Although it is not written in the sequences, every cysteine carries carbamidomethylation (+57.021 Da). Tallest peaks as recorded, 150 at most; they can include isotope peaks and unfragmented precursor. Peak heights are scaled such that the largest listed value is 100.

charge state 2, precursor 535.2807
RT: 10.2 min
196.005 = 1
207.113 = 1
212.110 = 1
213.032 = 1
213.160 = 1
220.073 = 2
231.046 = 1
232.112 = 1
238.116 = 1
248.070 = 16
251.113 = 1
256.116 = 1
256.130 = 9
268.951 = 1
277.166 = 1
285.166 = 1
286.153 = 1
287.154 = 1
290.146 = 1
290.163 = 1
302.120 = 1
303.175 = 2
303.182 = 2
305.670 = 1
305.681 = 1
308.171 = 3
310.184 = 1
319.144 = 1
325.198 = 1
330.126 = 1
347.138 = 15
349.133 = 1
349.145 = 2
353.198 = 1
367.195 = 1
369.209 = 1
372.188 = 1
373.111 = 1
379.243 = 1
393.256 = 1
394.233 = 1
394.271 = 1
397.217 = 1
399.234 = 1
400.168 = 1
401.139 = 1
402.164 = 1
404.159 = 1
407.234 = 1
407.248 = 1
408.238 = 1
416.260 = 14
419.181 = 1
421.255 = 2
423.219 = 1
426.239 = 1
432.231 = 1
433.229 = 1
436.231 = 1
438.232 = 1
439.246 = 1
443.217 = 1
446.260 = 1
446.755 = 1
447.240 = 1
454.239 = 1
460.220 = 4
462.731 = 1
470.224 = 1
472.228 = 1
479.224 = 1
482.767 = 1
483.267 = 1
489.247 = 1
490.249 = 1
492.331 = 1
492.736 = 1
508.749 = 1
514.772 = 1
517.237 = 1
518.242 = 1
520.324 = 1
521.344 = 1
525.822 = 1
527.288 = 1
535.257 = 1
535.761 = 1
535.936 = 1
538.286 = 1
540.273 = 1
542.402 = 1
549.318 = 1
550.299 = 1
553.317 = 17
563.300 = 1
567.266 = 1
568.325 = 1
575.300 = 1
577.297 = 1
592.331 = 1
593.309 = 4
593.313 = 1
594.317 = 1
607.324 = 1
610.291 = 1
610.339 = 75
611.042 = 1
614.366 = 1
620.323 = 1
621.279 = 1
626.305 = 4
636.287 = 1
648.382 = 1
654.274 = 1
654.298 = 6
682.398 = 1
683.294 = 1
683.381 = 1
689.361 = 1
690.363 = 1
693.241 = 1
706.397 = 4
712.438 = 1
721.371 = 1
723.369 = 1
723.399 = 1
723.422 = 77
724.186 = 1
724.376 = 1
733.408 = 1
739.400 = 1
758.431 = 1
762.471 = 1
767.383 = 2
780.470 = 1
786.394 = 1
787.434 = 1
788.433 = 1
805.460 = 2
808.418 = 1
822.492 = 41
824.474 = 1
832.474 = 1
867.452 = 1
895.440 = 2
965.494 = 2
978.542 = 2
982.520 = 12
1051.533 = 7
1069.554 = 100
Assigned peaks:
  303.175 y2
  416.260 y3
  553.317 y4
  277.166 y4^2+
  610.339 y5
  305.670 y5^2+
  723.422 y6
  822.492 y7
  982.520 y8
  248.070 b2
  347.138 b3
  460.220 b4
  517.237 b5
  654.298 b6
  767.383 b7
  895.440 b8
  285.166 y2-18
  286.153 y2-17
  399.234 y3-17
  593.309 y5-17
  706.397 y6-17
  805.460 y7-17
  965.494 y8-17
  636.287 b6-18
  220.073 a2
  319.144 a3
  489.247 a5
  626.305 a6
  867.452 a8
  1069.554 precursor
  213.160 int VL
  308.171 int LGH
  421.255 int LGHI
  436.231 int GHIQ
  490.249 a5 M+1
  594.317 y5-17 M+1
Peptide matches: {"SCVLGHIQR": "high, 99%"}
PTMs: only the fixed ones | Theoretical neutral mass: 1068.5498 Da | Error: -2.8 ppm | Matched intensity: 85% | Bonds covered: 8 of 8 | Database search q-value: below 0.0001 | Protein match: ATP-dependent 6-phosphofructokinase (pfkA, B2UL30) | Location: 278-286

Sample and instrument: Organism of origin: Akkermansia muciniphila ATCC BAA-835. The sample: strain: ATCC BAA-835; treatment: monoculture; medium: BHI base medium; material: cell pellet; time: 24 h. Proteolytic enzyme: trypsin. The mass spectrometer used for acquisition was timsTOF Pro.